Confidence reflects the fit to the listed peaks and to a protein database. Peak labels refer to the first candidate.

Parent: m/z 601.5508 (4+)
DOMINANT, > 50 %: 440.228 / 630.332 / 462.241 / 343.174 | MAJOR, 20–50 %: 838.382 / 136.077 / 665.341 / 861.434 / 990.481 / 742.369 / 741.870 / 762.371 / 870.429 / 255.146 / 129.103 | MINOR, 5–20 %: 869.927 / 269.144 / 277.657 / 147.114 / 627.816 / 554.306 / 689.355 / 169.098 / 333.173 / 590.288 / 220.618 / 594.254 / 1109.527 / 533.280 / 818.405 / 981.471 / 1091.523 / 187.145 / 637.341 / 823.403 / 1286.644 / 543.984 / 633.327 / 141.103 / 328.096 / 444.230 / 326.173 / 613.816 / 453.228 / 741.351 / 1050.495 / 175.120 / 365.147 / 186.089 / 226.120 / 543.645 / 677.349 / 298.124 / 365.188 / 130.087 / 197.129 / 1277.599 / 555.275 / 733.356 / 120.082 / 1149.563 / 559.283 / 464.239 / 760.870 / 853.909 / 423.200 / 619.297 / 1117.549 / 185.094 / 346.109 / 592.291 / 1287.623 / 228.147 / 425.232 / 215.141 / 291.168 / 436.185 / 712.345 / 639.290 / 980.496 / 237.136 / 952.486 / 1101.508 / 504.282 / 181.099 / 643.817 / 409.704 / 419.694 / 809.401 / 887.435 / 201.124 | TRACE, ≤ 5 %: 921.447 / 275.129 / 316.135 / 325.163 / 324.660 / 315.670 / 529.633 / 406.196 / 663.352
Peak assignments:
147.114: y1
365.188: y3
462.241: y4
533.280: y5
630.332: y6
315.670: y6++
921.447: y8
1050.495: y9
1149.563: y10
643.817: y11++
712.345: y12++
869.927: y15++
228.147: b2
343.174: b3
440.228: b4
220.618: b4++
269.144: b5++
665.341: b6
333.173: b6++
980.496: b9
1117.549: b10
559.283: b10++
627.816: b11++
677.349: b12++
741.870: b13++
823.403: b14++
887.435: b15++
129.103: y1-H2O
130.087: y1-NH3
444.230: y4-H2O
325.163: b3-H2O
423.200: b4-NH3
324.660: b6-NH3++
619.297: b11-NH3++
733.356: b13-NH3++
637.341: a6
141.103: int PA-CO
169.098: int PA
185.094: int PS
226.120: int PQ
237.136: int HV
275.129: int HH
298.124: int PSM-H2O
316.135: int PSM
453.228: int PAFH
590.288: int PAFHH
689.355: int PAFHHV
120.082: immonium F
136.077: immonium Y
742.369: b13++ iso1
870.429: y15++ iso1
Interpretation: ARDPPQPAFHHVEYQPAPSMK
Conf.: 99%
PTMs: none | Error: +6.3 ppm | Matched intensity: 63% | Bond coverage: 16 of 20 | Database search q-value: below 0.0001 | Observed mass: 2402.174 Da | Order not shown by the fragments: A1-R2, P7-F9, S19-M20

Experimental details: The biological material was derived from Arabidopsis thaliana. Enzymatic digestion was performed using trypsin. Data acquired on Q Exactive.